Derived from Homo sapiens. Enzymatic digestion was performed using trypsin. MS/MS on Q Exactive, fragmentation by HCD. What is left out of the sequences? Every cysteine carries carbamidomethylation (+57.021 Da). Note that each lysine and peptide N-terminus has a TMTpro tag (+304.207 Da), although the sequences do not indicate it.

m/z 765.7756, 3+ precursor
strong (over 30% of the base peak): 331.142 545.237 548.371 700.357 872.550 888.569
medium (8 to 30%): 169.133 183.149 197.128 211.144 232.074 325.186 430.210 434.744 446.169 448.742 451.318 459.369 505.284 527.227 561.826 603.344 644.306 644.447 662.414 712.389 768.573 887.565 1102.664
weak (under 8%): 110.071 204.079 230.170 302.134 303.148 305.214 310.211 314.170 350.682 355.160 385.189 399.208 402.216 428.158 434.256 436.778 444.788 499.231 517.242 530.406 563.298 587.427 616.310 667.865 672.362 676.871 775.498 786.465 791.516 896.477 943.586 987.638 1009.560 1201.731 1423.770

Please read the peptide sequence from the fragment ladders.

Taking the precursor at m/z 765.7756 with its charge of 3+, we get a neutral mass of 2294.305 Da.

y series | from C-terminus | start H2O + H+ (19.018):
y1 451.318: +432.300 = K(+304.21)
y2 548.371: +97.053 = P
y3 662.414: +114.043 = N
y4 775.498: +113.084 = L/I
y5 872.550: +97.052 = P
y6 943.586: +71.036 = A
Last y ion to whole peptide (MH+): 1351.73 = an unassigned stretch

Start at 1.007 (a proton) and follow the b series from the N-terminus:
b1 434.256: +433.249 = E with the terminal +304.21
b2 563.298: +129.042 = E
b3 700.357: +137.059 = H
b5 896.477: +196.120 = a gap (could be P + V, in either order)
b6 1009.560: +113.083 = L/I
b? 1423.770: +414.210 = an unassigned stretch

Given the precursor mass, the b ion at 1009.560 and the y ion at 943.586 break bonds that are 343.17 apart: an unassigned stretch

That gives EEH[gap 196.120]L[gap 343.17]APLNPK; these steps do not settle the rest. L stands for leucine or isoleucine, which have the same mass.

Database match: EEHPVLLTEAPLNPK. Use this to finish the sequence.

PV weighs 196.121, for the gap of 196.120.
LTE weighs 343.174, for the gap of 343.17.
Total: 2294.313 Da calculated, 2294.305 Da from the precursor.

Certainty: high, 99%
Peak annotations: 548.371 -> y2, 872.550 -> y5, 700.357 -> b3, 505.284 -> b6²⁺, 662.414 -> y3, 451.318 -> y1, 325.186 -> int PLN, 448.742 -> b5²⁺, 712.389 -> b10²⁺, 183.149 -> int PL-CO, 211.144 -> int PL, 561.826 -> b7²⁺, 603.344 -> b8-H2O²⁺, 197.128 -> int PV, 169.133 -> int PV-CO, 310.211 -> int PVL, 350.682 -> b3²⁺, 943.586 -> y6, 676.871 -> b9²⁺, 563.298 -> b2, 436.778 -> y5²⁺, 305.214 -> cleaved tag, 110.071 -> Imm-H, 672.362 -> a3, 896.477 -> b5, 434.256 -> b1, 1423.770 -> b10, 667.865 -> b9-H2O²⁺, 775.498 -> y4, 399.208 -> b4²⁺, 1009.560 -> b6, 302.134 -> int TEA